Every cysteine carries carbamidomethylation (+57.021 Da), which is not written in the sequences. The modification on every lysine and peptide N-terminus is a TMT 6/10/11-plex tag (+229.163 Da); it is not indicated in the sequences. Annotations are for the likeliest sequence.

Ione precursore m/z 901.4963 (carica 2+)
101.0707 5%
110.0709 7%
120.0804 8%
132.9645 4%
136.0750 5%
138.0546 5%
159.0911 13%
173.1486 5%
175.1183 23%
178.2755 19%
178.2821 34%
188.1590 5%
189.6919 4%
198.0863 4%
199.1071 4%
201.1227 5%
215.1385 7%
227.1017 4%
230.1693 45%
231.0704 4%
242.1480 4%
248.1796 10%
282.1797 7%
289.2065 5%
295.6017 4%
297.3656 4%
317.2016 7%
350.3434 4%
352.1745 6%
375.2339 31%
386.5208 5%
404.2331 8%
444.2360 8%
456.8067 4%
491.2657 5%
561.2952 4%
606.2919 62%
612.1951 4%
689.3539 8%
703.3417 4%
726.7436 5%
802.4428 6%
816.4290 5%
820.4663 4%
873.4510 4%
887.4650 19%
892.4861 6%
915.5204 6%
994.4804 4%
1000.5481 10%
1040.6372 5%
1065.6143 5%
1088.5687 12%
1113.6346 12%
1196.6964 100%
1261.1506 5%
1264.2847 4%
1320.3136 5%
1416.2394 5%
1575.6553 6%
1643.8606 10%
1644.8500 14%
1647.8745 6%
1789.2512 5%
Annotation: y1 +R 175.1183, y3 +TV 375.2339, y5 +AD 561.2952, y6 +Q 689.3539, y7 +L 802.4428, y8 +L 915.5204, y11 +PLA 1196.6964, b1 +S 317.2016, b2 +S 404.2331, b3 +S 491.2657, b4 +D 606.2919, b5 +P 703.3417, b6 +L 816.4290, b7 +A 887.4650, b8 +L 1000.5481, b9 +L 1113.6346, a1 289.2065, precursor-H2O^2 892.4861, TV internal 201.1227, LQ internal 242.1480, PLA internal 282.1797, imm Q 101.0707, tag ion 230.1693
Top candidate: SSSDPLALLQADTVR
Assignment confidence: very high
Molecular formula: C74[13C]4H133N20[15N]O27; Calculated monoisotopic mass: 1800.9784 Da; Precursor error: -0.2 ppm; Bond coverage: 12 of 14; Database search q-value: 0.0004; Precursor neutral mass: 1800.978 Da; Specificity: one end was not made by the enzyme

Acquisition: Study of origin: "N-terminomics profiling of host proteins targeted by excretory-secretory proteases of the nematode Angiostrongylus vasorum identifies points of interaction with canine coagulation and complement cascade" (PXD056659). The study's record names Canis lupus familiaris and Angiostrongylus vasorum. The sample: material: plasma (citrate); health: healthy; tmt channels: Angiostrongylus vasorum ESP-treated and PBS control, 5 dogs each; extract: post-polymer N-terminal peptides (TAILS). Digestion protease: trypsin. The fragmentation method was HCD, and the measurements were made on Orbitrap Fusion Lumos.